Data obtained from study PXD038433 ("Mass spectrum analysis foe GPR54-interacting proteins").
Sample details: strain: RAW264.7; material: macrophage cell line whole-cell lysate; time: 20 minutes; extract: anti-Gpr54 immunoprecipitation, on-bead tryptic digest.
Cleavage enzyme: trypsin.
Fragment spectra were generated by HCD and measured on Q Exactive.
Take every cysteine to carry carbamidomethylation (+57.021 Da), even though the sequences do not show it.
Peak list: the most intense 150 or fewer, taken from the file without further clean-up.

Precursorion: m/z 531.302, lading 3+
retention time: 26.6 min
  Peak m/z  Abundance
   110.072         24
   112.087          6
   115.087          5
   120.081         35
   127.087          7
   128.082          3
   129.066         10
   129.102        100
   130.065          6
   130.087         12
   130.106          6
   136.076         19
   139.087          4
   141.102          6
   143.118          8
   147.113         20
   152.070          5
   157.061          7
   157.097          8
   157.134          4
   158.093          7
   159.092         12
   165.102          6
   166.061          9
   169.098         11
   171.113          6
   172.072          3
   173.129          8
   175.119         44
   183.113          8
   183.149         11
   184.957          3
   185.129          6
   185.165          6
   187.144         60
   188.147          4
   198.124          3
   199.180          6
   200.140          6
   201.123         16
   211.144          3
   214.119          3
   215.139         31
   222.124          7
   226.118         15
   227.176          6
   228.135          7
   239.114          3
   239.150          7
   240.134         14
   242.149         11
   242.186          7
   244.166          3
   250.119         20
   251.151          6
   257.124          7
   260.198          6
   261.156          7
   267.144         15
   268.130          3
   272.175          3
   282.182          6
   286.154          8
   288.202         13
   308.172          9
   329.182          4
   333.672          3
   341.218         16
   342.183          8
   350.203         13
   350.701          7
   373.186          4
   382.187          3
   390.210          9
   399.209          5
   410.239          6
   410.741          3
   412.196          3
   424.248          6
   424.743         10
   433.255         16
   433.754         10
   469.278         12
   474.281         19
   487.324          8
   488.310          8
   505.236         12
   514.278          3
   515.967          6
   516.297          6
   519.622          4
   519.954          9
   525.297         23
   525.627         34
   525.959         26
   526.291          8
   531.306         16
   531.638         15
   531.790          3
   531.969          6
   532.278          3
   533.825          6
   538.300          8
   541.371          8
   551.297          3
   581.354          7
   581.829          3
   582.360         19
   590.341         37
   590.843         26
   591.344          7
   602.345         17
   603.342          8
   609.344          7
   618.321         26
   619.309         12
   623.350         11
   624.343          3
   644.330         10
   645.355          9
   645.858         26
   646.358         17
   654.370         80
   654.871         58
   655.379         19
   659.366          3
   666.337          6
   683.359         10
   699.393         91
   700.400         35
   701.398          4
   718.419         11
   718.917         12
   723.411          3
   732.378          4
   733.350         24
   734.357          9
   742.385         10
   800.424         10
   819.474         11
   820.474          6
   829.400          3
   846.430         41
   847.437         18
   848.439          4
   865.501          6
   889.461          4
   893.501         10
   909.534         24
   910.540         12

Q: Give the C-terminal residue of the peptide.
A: Arginine, i.e. R.

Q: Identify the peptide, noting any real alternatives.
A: [Formyl]-QKQNRPIPQWIR (85%)

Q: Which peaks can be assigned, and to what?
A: 112.087: imm R-NH3; 129.066: a1; 157.061: b1; 158.093: y1-NH3; 159.092: imm W; 175.119: y1; 267.144: b2-H2O; 268.130: b2-NH3; 288.202: y2; 333.672: b5-NH3²⁺; 342.183: b5²⁺; 350.203: y5²⁺; 350.701: y5²⁺ isotope; 399.209: int(QNR); 412.196: int(PQW); 474.281: y3; 525.297: prec-H2O³⁺; 525.627: prec-NH3³⁺; 525.959: prec-NH3³⁺ isotope; 526.291: prec-NH3³⁺ 2nd isotope; 551.297: b9-NH3²⁺; 581.829: y9-NH3²⁺; 590.341: y9²⁺; 590.843: y9²⁺ isotope; 591.344: y9²⁺ 2nd isotope; 602.345: y4; 644.330: b10-NH3²⁺; 645.858: y10-NH3²⁺; 646.358: y10-NH3²⁺ isotope; 654.370: y10²⁺; 654.871: y10²⁺ isotope; 655.379: y10²⁺ 2nd isotope; 666.337: b5-NH3; 683.359: b5; 699.393: y5; 700.400: y5 isotope; 701.398: y5 2nd isotope; 718.419: y11²⁺; 718.917: y11²⁺ isotope; 865.501: a7; 893.501: b7; 909.534: y7; 910.540: y7 isotope

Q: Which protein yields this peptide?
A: Large ribosomal subunit protein eL39 (Rpl39, P62892), residues 17 to 28.